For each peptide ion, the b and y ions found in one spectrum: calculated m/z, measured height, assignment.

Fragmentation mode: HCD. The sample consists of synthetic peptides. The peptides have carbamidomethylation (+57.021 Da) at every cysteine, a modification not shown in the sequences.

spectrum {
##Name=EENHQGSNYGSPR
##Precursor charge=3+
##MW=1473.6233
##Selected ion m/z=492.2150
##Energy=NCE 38
(175.119,258) [y1]
(272.172,316) [y2]
(359.204,239) [y3]
(416.225,1000) [y4]
(579.289,293) [y5]
(693.331,104) [y6]
(780.363,76) [y7]
(837.385,98) [y8]
}

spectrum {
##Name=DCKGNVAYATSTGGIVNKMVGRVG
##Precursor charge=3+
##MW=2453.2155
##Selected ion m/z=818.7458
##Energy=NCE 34
(276.065,381) [b2]
(373.721,135) [y7²⁺]
(388.230,690) [y4]
(404.160,90) [b3]
(454.700,108) [b8²⁺]
(461.181,232) [b4]
(480.276,93) [y9²⁺]
(487.299,593) [y5]
(490.219,117) [b9²⁺]
(575.224,302) [b5]
(593.840,105) [y12²⁺]
(618.339,948) [y6]
(644.364,280) [y13²⁺]
(674.293,247) [b6]
(687.880,224) [y14²⁺]
(738.404,319) [y15²⁺]
(745.330,286) [b7]
(746.434,364) [y7]
(773.922,234) [y16²⁺]
(855.454,349) [y17²⁺]
(860.477,1000) [y8]
(890.972,478) [y18²⁺]
(940.507,145) [y19²⁺]
(959.545,899) [y9]
(1026.039,256) [y21²⁺]
(1072.630,140) [y10]
(1129.651,236) [y11]
(1186.672,548) [y12]
(1287.720,265) [y13]
(1374.752,260) [y14]
}

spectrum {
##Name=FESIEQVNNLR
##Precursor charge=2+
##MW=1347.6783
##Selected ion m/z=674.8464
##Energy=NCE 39
(175.119,1000) [y1]
(277.118,857) [b2]
(288.203,266) [y2]
(364.150,245) [b3]
(402.246,144) [y3]
(516.289,414) [y4]
(606.277,56) [b5]
(615.357,451) [y5]
(743.416,662) [y6]
(872.458,956) [y7]
(985.543,205) [y8]
(1072.575,633) [y9]
(1201.617,86) [y10]
}

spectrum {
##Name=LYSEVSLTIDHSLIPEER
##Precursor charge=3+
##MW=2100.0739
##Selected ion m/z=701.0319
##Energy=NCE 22
(175.119,21) [y1]
(265.632,6) [y4²⁺]
(277.155,222) [b2]
(304.162,15) [y2]
(364.187,34) [b3]
(493.229,30) [b4]
(530.257,84) [y4]
(548.275,6) [y9²⁺]
(592.298,27) [b5]
(604.817,21) [y10²⁺]
(643.341,37) [y5]
(655.341,53) [y11²⁺]
(711.883,39) [y12²⁺]
(729.877,15) [b13²⁺]
(755.399,238) [y13²⁺]
(786.419,17) [b14²⁺]
(804.933,173) [y14²⁺]
(843.457,9) [y7]
(869.455,99) [y15²⁺]
(899.467,250) [b16²⁺]
(912.971,1000) [y16²⁺]
(994.502,121) [y17²⁺]
(1095.543,8) [y9]
(1458.747,5) [b13]
}

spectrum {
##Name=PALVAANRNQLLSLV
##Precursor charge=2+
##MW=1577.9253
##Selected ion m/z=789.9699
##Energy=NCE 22
(169.097,54) [b2]
(231.170,77) [y2]
(282.181,152) [b3]
(318.202,63) [y3]
(381.250,168) [b4]
(431.286,178) [y4]
(452.287,106) [b5]
(518.288,149) [b10²⁺]
(523.324,68) [b6]
(544.370,93) [y5]
(574.830,422) [b11²⁺]
(631.372,661) [b12²⁺]
(637.367,93) [b7]
(674.888,1000) [b13²⁺]
(731.430,667) [b14²⁺]
(1035.569,57) [b10]
(1056.616,88) [y9]
(1127.653,118) [y10]
(1148.653,193) [b11]
(1198.690,158) [y11]
(1261.738,122) [b12]
(1297.759,56) [y12]
}

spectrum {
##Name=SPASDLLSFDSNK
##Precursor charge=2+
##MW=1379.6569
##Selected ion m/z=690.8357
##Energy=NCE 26
(147.113,157) [y1]
(185.092,449) [b2]
(256.129,445) [b3]
(261.156,68) [y2]
(343.161,204) [b4]
(348.188,215) [y3]
(458.188,289) [b5]
(463.215,170) [y4]
(571.272,341) [b6]
(598.793,26) [y11²⁺]
(610.283,265) [y5]
(647.320,667) [y12²⁺]
(684.356,300) [b7]
(697.315,1000) [y6]
(771.388,264) [b8]
(810.399,727) [y7]
(918.457,18) [b9]
(923.483,398) [y8]
(1033.484,91) [b10]
(1038.510,455) [y9]
(1125.542,750) [y10]
(1196.579,501) [y11]
}

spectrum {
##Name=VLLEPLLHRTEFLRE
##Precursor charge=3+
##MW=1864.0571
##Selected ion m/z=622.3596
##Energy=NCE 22
(148.060,9) [y1]
(213.160,371) [b2]
(326.244,91) [b3]
(455.286,91) [b4]
(475.756,11) [y7²⁺]
(536.337,8) [b9²⁺]
(544.286,31) [y8²⁺]
(564.314,5) [y4]
(586.861,3) [b10²⁺]
(600.828,16) [y9²⁺]
(651.382,8) [b11²⁺]
(657.370,9) [y10²⁺]
(693.357,3) [y5]
(705.896,679) [y11²⁺]
(770.418,304) [y12²⁺]
(778.507,5) [b7]
(794.404,4) [y6]
(826.960,1000) [y13²⁺]
(883.502,89) [y14²⁺]
}

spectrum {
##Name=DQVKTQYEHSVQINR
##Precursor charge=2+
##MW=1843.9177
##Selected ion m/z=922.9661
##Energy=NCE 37
(175.119,125) [y1]
(244.093,1000) [b2]
(289.162,57) [y2]
(343.161,93) [b3]
(402.246,65) [y3]
(427.236,22) [y7²⁺]
(530.305,103) [y4]
(572.304,34) [b5]
(629.373,89) [y5]
(687.842,19) [y11²⁺]
(716.405,206) [y6]
(751.889,45) [y12²⁺]
(853.464,398) [y7]
(863.426,23) [b7]
(982.506,236) [y8]
(1129.527,36) [b9]
(1145.570,290) [y9]
(1273.628,192) [y10]
(1374.676,393) [y11]
(1502.771,101) [y12]
(1601.839,31) [y13]
}